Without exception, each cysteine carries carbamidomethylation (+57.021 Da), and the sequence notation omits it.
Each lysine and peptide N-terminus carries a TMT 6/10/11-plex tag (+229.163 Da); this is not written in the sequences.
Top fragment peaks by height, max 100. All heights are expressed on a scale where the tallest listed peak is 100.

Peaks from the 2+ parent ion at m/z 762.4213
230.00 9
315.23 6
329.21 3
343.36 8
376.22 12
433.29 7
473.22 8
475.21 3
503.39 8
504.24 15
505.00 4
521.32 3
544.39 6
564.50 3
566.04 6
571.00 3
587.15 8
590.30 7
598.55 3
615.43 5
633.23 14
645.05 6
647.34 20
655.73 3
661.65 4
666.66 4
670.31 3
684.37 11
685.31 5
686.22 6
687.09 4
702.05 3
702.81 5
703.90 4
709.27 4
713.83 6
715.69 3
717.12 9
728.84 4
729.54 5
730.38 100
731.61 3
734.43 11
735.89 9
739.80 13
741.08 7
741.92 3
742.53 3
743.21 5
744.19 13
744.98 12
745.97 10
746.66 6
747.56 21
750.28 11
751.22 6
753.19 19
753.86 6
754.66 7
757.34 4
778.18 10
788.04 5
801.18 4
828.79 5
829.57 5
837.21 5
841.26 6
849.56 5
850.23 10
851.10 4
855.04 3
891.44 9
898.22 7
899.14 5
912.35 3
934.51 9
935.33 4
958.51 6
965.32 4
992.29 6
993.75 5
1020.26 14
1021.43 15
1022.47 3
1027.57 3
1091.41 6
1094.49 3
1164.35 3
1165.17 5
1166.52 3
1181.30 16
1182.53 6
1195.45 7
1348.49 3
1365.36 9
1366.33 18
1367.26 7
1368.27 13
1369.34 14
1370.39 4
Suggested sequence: LCSGMIEAGK, very high, 99%
PTMs: only the fixed ones | Molecular formula: C59[13C]8H116N14[15N]2O19S2 | Theoretical neutral mass: 1522.8253 Da | Mass error: +1.8 ppm | Matched intensity: 25% | Cleavages seen: 9 of 9 | Order not shown by the fragments: none
Assigned peaks:
m/z 376.22: y1
m/z 433.29: y2
m/z 504.24: y3
m/z 633.23: y4
m/z 934.51: y7
m/z 1021.43: y8
m/z 1181.30: y9
m/z 590.30: b3
m/z 647.34: b4
m/z 778.18: b5
m/z 891.44: b6
m/z 1020.26: b7
m/z 1091.41: b8
m/z 315.23: a1
m/z 475.21: a2
m/z 750.28: a5
m/z 753.19: p-H2O++
m/z 935.33: y7 isotope
m/z 1022.47: y8 isotope

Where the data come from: Species listed for the study: Homo sapiens and Mus musculus. Recorded for this sample: material: hippocampus; tmt channels: Ubqln2 knockout and wild type littermates mixed; method: TMT10-plex SPS-MS3, Orbitrap Fusion; fraction: 11. Proteolysis: trypsin. Fragmentation technique: CID. Fragment masses are of low resolution, good to about 0.5 m/z.